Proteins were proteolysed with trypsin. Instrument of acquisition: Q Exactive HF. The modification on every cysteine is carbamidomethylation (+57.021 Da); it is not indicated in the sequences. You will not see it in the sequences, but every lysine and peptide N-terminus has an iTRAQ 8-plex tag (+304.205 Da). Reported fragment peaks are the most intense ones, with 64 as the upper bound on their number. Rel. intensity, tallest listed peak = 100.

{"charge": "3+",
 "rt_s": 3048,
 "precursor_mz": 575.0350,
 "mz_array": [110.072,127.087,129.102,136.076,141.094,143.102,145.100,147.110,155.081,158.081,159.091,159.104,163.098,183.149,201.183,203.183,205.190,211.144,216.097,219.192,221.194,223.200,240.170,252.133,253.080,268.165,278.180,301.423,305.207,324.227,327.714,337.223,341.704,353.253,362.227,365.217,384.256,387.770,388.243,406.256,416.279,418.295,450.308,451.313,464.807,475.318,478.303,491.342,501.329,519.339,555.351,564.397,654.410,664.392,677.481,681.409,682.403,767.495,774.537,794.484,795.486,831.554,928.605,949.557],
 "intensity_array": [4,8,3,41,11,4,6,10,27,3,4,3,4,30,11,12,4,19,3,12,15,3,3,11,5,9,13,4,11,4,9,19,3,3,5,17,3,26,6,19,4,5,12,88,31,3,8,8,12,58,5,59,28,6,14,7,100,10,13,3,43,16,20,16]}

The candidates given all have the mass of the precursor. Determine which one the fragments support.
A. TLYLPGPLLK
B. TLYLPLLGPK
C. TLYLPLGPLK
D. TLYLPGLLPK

(A)

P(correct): 99%
Matched peaks: 127.09 is int. PG-CO, 136.08 is imm(Y), 155.08 is int. PG, 183.15 is int. LP-CO, 211.14 is int. LP, 252.13 is int. PGP, 268.17 is int. LPG, 324.23 is int. PLL, 365.22 is int. LPGP, 387.77 is y4++, 406.26 is b1, 416.28 is y5++, 451.31 is y1, 464.81 is y6++, 491.34 is a2, 501.33 is b2-H2O, 519.34 is b2, 564.40 is y2, 654.41 is a3, 664.39 is b3-H2O, 677.48 is y3, 682.40 is b3, 767.50 is a4, 774.54 is y4, 795.49 is b4, 831.55 is y5, 928.61 is y6, 949.56 is b6